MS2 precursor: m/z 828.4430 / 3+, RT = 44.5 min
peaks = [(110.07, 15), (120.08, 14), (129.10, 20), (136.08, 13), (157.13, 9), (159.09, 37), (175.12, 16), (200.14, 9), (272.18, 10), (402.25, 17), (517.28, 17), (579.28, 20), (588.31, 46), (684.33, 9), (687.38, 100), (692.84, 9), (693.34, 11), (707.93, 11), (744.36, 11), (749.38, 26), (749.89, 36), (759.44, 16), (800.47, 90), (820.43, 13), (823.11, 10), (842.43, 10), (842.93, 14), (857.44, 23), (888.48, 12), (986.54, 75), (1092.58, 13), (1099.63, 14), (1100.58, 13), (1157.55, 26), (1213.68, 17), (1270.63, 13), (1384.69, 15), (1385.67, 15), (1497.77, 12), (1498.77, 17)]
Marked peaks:
175.12: y1
402.25: y3
517.28: y4
588.31: y5
687.38: y6
800.47: y7
986.54: y8
1099.63: y9
1213.68: y10
744.36: b6
857.44: b7
1157.55: b10
579.28: b10++
1270.63: b11
692.84: b12++
1497.77: b13
749.38: b13++
842.43: b14++
684.33: b12-NH3++
159.09: Imm-W
693.34: b12++ 13C
749.89: b13++ 13C
842.93: b14++ 13C
1498.77: b13 13C
Candidates, best first:
  IREDETIENGLNLWIVADNIR [0.99]
Modified residues: none
Mass error: +10.3 ppm
Matched intensity: 76%
Bonds covered: 12 of 20
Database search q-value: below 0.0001
Source protein: Aspartate-semialdehyde dehydrogenase (asd, Q726Q8)
Location: 299-319
Organism: Nitratidesulfovibrio vulgaris
Residues whose order the peaks leave open: I1-T6, E8-G10, N19-I20

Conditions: The study's record names Nitratidesulfovibrio vulgaris str. Hildenborough and Methanococcus maripaludis S2. Sample details: material: whole cells; medium: CCMA medium, anaerobic, 37 °C; time: stationary phase. Digest: trypsin. Fragmentation was carried out by HCD, with Orbitrap Exploris 480 as the instrument.